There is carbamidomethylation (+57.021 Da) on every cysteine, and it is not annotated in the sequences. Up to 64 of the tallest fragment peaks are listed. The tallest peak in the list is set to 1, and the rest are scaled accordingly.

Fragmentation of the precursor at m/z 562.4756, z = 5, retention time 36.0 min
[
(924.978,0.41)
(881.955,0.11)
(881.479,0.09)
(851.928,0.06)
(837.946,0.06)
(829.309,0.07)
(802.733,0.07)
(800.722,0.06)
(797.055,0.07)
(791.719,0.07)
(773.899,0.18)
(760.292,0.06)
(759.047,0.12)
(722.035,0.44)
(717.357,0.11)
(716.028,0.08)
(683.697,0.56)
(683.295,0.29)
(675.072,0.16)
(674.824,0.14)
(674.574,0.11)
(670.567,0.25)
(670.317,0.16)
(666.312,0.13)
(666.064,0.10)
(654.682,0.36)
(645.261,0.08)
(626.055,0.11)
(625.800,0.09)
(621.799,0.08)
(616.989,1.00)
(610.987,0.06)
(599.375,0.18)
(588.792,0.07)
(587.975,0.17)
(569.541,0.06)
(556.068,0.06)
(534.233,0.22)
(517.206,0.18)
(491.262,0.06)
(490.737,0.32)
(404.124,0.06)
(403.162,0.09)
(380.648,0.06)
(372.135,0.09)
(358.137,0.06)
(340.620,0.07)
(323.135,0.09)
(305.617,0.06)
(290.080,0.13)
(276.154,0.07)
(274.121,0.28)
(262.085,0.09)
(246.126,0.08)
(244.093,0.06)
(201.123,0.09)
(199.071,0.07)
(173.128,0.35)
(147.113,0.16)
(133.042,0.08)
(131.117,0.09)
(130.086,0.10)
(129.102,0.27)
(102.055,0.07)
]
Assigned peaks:
147.113	y1
276.154	y2
599.375	y5
588.792	y9 2+
717.357	y11 2+
773.899	y12 2+
837.946	y13 2+
587.975	y14 3+
924.978	y15 2+
616.989	y15 3+
654.682	y16 3+
683.697	y17 3+
722.035	y18 3+
802.733	y20 3+
274.121	b2
403.162	b3
517.206	b4
645.261	b5
760.292	b6
129.102	y1-H2O
130.086	y1-NH3
829.309	b7-H2O
246.126	a2
173.128	SI-CO internal
201.123	SI internal
244.093	EN internal
262.085	CE-CO internal
290.080	CE internal
358.137	NQD internal
404.124	CEN internal
102.055	imm(E)
133.042	imm(C(cam))
Call: ICENQDSISSKLKECCEKPLLEK, 99%
Modifications: only the fixed ones
Calculated mass: 2807.3504 Da
Precursor mass error: -3.1 ppm
Intensity explained: 63%
Bond coverage: 15 of 22
Species: Homo sapiens
Neutral mass: 2807.342 Da

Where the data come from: organism=Homo sapiens. Acquired with HCD fragmentation.